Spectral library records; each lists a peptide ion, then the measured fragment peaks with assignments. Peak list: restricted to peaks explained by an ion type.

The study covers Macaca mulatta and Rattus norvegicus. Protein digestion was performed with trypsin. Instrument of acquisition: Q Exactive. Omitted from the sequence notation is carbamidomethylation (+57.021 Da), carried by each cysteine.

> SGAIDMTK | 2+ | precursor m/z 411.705
(60.045 320) = a_1
(74.061 97) = Imm-T
(84.081 650) = Imm-K-NH3
(86.097 999) = Imm-L/I
(117.066 229) = a_2
(129.102 709) = y_1-H2O
(130.086 183) = y_1-NH3
(145.060 419) = b_2
(147.112 306) = y_1
(216.098 107) = b_3
(248.160 140) = y_2
(379.199 127) = y_3
(494.226 211) = y_4
(607.310 224) = y_5
(678.344 90) = y_6
(735.370 98) = y_7
Confidence: 99%